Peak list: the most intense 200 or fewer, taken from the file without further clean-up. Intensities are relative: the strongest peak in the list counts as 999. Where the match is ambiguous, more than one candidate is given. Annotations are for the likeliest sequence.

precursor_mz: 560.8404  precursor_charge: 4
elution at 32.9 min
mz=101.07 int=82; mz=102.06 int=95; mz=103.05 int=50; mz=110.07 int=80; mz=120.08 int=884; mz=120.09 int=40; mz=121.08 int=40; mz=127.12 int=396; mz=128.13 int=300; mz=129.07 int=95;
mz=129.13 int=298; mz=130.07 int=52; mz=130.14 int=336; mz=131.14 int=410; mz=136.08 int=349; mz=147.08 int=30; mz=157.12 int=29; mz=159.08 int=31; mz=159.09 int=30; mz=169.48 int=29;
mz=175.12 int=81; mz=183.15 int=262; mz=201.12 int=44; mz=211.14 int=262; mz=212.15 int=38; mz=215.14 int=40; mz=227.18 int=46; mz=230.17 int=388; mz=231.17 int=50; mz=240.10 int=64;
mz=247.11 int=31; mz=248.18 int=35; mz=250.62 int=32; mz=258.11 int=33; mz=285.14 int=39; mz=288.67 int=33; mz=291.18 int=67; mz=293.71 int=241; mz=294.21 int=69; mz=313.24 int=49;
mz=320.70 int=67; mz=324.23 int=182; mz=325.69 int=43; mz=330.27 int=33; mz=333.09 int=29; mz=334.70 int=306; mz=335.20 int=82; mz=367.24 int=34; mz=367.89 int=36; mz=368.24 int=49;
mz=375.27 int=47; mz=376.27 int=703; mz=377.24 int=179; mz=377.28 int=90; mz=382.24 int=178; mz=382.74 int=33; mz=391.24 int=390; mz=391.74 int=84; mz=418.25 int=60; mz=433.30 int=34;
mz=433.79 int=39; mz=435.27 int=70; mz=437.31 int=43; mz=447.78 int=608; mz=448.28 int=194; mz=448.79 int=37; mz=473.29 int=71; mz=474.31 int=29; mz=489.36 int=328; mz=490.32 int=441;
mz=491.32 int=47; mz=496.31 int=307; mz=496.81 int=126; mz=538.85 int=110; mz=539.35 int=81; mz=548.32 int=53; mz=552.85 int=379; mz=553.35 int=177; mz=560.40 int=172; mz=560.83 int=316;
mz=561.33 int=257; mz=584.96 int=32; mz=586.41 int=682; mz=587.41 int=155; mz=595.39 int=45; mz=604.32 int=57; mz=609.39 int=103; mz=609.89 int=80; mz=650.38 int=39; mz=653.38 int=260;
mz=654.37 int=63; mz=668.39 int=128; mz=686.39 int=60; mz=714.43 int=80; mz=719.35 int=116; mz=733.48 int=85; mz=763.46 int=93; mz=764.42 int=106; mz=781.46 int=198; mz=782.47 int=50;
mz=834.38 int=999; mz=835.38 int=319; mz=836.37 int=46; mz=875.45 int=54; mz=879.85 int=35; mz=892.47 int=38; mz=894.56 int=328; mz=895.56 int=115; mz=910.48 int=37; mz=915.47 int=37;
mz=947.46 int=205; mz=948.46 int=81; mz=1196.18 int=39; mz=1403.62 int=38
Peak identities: 101.07 = Q immonium; 102.06 = E immonium; 110.07 = H immonium; 127.12 = reporter ion; 128.13 = reporter ion; 129.13 = reporter ion; 130.14 = reporter ion; 131.14 = reporter ion; 136.08 = Y immonium; 183.15 = internal LP-CO; 201.12 = internal SI; 211.14 = internal LP; 212.15 = internal LP M+1; 227.18 = internal IL; 230.17 = intact tag; 231.17 = intact tag M+1; 240.10 = internal EQ-H2O; 258.11 = internal EQ; 291.18 = b3 2+; 324.23 = internal ILP; 325.69 = b4-H2O 2+; 334.70 = b4 2+; 335.20 = b4 2+ M+1; 376.27 = y1; 377.28 = y1 M+1; 382.24 = b5-H2O 2+; 382.74 = b5-H2O 2+ M+1; 391.24 = b5 2+; 391.74 = b5 2+ M+1; 437.31 = internal ILPL; 447.78 = b6 2+; 448.28 = b6 2+ M+1; 448.79 = b6 2+ M+2; 473.29 = y2-NH3; 490.32 = y2; 491.32 = y2 M+1; 496.31 = b7 2+; 496.81 = b7 2+ M+1; 552.85 = b8 2+; 553.35 = b8 2+ M+1; 609.39 = b9 2+; 609.89 = b9 2+ M+1; 650.38 = b4-H2O; 653.38 = y3; 668.39 = b4; 763.46 = b5-H2O; 764.42 = y4-NH3; 892.47 = y5-H2O; 894.56 = b6; 895.56 = b6 M+1; 910.48 = y5
Peptide call: [TMT6plex]-LTHSILPLLLEQYNK[TMT6plex] - firm
Formula: C99[13C]8H176N22[15N]2O27
Mass error: -0.9 ppm
Intensity explained: 56%
Organism: Gallus gallus

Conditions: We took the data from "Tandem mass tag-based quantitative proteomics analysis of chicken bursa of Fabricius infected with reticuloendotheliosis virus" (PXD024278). Taxonomy: Gallus gallus. Sample conditions: strain: specific-pathogen-free chicken; material: bursa of Fabricius; fraction: 5. The sample was digested using trypsin. Acquired on Q Exactive Plus with HCD.